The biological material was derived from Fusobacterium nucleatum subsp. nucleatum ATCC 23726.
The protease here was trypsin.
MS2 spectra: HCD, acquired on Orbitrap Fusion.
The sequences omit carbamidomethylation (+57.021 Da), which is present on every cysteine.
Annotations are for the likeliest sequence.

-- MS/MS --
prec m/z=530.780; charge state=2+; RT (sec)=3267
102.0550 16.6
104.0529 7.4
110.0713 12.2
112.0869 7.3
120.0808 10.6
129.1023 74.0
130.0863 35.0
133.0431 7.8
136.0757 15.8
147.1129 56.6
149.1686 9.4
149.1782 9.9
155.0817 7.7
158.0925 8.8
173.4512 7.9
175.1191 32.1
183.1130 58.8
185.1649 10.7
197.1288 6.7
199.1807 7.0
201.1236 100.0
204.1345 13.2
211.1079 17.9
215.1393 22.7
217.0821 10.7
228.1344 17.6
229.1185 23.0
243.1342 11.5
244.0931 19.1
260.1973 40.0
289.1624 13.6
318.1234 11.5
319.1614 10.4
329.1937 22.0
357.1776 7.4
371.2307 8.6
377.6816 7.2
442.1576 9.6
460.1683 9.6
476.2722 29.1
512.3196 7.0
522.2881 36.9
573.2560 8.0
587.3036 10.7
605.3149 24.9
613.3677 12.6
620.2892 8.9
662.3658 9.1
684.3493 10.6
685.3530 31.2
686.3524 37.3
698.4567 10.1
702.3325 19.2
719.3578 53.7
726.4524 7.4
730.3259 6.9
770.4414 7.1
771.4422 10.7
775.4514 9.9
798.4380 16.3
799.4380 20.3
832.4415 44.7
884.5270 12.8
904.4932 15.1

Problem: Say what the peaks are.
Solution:
- a1, 102.0550
- y1-H2O, 129.1023
- y1-NH3, 130.0863
- y1, 147.1129
- a2, 201.1236
- b2-H2O, 211.1079
- b2, 229.1185
- y2, 260.1973
- internal-LNE, 357.1776
- y3-H2O, 371.2307
- internal-NESE, 460.1683
- y4, 476.2722
- y5-H2O, 587.3036
- y5, 605.3149
- y6-NH3, 702.3325
- y6, 719.3578
- y7, 832.4415

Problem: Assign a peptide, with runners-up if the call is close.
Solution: EVLNESELK, confident

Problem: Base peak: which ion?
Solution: Peak at m/z 201.1236, assigned a2: the first 2 residues (EV), charge 1+, minus CO.

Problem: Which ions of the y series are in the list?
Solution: y1, y2, y4, y5, y6 and y7.